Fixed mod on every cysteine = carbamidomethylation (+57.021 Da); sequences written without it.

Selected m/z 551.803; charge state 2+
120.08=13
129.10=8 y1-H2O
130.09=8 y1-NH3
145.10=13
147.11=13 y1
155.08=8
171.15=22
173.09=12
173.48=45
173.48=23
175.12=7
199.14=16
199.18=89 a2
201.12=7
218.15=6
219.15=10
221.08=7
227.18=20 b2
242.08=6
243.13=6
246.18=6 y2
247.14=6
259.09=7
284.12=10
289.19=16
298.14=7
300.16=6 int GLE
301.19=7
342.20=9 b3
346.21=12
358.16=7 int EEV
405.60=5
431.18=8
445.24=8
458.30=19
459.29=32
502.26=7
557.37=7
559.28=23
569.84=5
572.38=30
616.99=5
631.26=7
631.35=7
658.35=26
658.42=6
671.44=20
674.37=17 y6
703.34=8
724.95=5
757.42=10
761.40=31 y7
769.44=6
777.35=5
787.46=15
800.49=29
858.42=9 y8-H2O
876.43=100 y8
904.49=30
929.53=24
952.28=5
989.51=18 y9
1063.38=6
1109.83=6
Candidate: LLDSGLEEVK
Probability correct: 0.99
Close rivals: n/a
Modified residues: none
Explained intensity: 35%
Cleavages seen: 6 of 9
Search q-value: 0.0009
Source protein: HNH nuclease domain-containing protein (CHLRE_12g491250v5, A8ILS7)
Protein's organism: Chlamydomonas reinhardtii
Stretches of unproven order: G5-E8
Probable second peptide in the scan: ATEEVLGLAAK, charge 2, m/z 551.31; its peaks: b2 173.09, y2 218.15, y3 289.19, b4 431.18, y5 459.29, y6 572.38, y7 671.44, y8 800.49, y9 929.53

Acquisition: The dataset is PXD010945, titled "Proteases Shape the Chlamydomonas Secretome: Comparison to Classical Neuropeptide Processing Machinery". Sample source (organism): Chlamydomonas reinhardtii. Sample conditions: material: soluble secretome of mating gametes; extract: SDS-PAGE gel slice, tryptic digest. Cleavage enzyme: trypsin. MS/MS on Orbitrap Fusion, fragmentation by HCD.